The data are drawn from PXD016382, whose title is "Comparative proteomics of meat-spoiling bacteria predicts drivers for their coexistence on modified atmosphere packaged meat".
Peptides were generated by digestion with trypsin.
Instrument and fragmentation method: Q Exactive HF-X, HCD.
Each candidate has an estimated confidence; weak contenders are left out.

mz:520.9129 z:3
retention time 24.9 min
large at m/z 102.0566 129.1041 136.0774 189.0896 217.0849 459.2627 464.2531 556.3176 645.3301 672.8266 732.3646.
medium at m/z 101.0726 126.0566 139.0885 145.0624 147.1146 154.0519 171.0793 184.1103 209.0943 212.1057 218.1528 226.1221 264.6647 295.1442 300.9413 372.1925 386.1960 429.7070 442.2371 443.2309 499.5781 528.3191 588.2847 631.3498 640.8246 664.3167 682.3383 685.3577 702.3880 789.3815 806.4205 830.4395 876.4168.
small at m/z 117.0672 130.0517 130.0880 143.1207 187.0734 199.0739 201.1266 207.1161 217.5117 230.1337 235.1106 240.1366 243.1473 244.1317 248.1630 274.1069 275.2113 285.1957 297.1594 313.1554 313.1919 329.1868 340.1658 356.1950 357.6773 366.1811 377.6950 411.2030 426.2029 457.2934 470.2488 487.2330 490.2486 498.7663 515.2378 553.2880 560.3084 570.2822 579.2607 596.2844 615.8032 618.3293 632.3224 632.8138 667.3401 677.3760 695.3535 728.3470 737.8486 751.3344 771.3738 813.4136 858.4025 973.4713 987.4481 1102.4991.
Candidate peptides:
1. SENKEYQEMM[Oxidation]KK, tentative
2. SENKEYQEM[Oxidation]MKK, tentative
These differ only in where the modification sits.
Species: Carnobacterium maltaromaticum
Neutral mass: 1559.717 Da
What each peak is (best match): 147.1146 y1, 275.2113 y2, 553.2880 y4, 682.3383 y5, 487.2330 y7++, 1102.4991 y8, 615.8032 y9++, 672.8266 y10++, 217.0849 b2, 751.3344 b6, 129.1041 y1-H2O, 130.0880 y1-NH3, 640.8246 y10-CH4SO++, 728.3470 y11-H2O++, 199.0739 b2-H2O, 189.0896 a2, 499.5781 precursor-CH4SO+++, 515.2378 precursor-NH3+++, 101.0726 imm Q, 102.0566 imm E, 136.0774 imm Y